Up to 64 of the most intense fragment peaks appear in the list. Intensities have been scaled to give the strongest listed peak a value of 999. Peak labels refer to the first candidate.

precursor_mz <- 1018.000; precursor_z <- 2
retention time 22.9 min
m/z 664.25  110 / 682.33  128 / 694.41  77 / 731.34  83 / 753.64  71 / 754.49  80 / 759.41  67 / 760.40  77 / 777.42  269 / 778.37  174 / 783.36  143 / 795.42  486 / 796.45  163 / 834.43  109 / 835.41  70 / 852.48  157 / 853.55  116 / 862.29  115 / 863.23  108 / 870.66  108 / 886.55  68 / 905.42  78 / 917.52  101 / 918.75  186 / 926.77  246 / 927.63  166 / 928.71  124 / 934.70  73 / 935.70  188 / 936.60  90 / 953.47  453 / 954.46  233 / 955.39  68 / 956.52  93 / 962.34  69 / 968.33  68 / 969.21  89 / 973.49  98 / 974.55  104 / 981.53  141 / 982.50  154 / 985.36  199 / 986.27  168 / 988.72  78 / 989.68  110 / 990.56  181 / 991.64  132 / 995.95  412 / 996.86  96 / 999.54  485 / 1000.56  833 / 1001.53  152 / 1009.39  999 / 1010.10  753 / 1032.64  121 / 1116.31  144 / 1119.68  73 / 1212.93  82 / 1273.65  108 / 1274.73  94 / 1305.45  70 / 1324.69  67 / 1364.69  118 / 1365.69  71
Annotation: y6+ at 694.41, y8-H2O+ at 917.52, y17++ at 918.75, y8+ or b18++ at 935.70, b10-H2O+ at 985.36, parent-H2O++ at 1009.39, y9+ at 1032.64, y10+ at 1119.68, b13-NH3+ at 1324.69, y13+ at 1364.69, y13+ iso1 at 1365.69
Candidate peptides:
* QAKDVEGSTSPQIGDKVEF	near certain
Mods: none
Molecular formula: C87H139N23O33
Calculated monoisotopic mass: 2033.9906 Da
Bond coverage: 5 of 18
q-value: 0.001
From protein: Cold shock domain-containing protein E1 (CSDE1, O75534)
Protein positions: 473-491
Species: Homo sapiens

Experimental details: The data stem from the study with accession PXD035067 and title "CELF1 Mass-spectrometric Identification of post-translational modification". The sample comes from Homo sapiens. Sample details: strain: MCF-10A; material: cells, GFP-CELF1 immunoprecipitate gel band; genotype: overexpression of GFP-tagged wild-type CELF1; extract: chymotrypsin digest. Digest: chymotrypsin. The mass spectrometer used was Orbitrap Fusion Lumos, with CID as the fragmentation method. Low-resolution MS/MS; allow 0.5 m/z on fragment masses.